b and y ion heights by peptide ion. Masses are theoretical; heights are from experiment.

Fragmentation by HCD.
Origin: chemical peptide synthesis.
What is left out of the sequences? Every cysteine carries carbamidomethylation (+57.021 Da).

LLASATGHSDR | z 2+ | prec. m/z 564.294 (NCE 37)
175.12	19	y1
227.18	49	b2
286.13	2	y5^2
298.21	3	b3
336.66	5	y6^2
372.18	5	y7^2
377.18	6	y3
385.24	1	b4
415.69	8	y8^2
451.21	17	y9^2
507.75	8	y10^2
514.24	6	y4
672.31	24	y6
743.34	17	y7
830.38	38	y8
901.41	100	y9
1014.50	11	y10

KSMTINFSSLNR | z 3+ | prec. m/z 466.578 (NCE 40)
175.12	100	y1
216.13	4	b2
289.16	17	y2
338.18	3	b6^2
347.17	7	b3
402.25	18	y3
448.22	16	b4
489.28	60	y4
561.31	11	b5
576.31	43	y5
675.35	11	b6
723.38	14	y6
837.42	4	y7

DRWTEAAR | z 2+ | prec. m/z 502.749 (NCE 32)
175.12	21	y1
246.16	1	y2
272.14	7	b2
317.19	14	y3
367.19	1	y6^2
380.17	1	b6^2
445.24	100	y7^2
446.24	7	y4
458.21	1	b3
547.28	15	y5
559.26	1	b4
688.30	14	b5
733.36	25	y6
759.34	11	b6
830.38	13	b7

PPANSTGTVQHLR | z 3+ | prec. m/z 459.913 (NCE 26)
175.12	14	y1
195.11	1	b2
213.13	11	y3^2
266.15	3	b3
277.16	9	y4^2
288.20	17	y2
326.70	17	y5^2
377.22	9	y6^2
380.19	5	b4
405.73	7	y7^2
425.26	69	y3
456.26	5	y8^2
467.22	7	b5
499.77	7	y9^2
545.77	10	b11^2
553.32	100	y4
556.79	14	y10^2
568.27	6	b6
592.31	17	y11^2
602.31	4	b12^2
625.29	16	b7
640.84	81	y12^2
652.39	27	y5
726.34	49	b8
753.44	7	y6
810.46	17	y7
825.41	17	b9
911.51	5	y8
953.47	8	b10
998.54	4	y9
1112.58	3	y10
1183.62	1	y11

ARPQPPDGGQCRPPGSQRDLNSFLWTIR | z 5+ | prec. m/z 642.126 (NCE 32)
175.12	10	y1
227.13	5	b4^2
228.15	12	b2
275.66	12	b5^2
288.17	1	y4^2
288.20	2	y2
324.18	1	b6^2
325.20	6	b3
344.71	1	y5^2
381.70	1	b7^2
389.25	14	y3
410.21	1	b8^2
438.72	1	b9^2
453.26	100	b4
550.31	2	b5
575.32	30	y9^2
575.33	30	y4
660.81	2	b12^2
681.70	2	y17^3
686.66	2	b19^3
688.41	12	y5
724.36	1	b20^3
735.04	8	y18^3
762.37	7	b21^3
762.39	7	b7
777.73	5	y19^3
786.38	5	b15^2
791.38	12	b22^3
796.74	6	y20^3
815.74	34	y21^3
818.43	1	y13^2
819.41	2	b8
840.40	9	b23^3
854.09	27	y22^3
876.43	2	b9
878.10	4	b24^3
886.44	50	y23^3
895.47	1	y15^2
918.79	5	y24^3
944.00	6	y16^2
1149.64	1	y9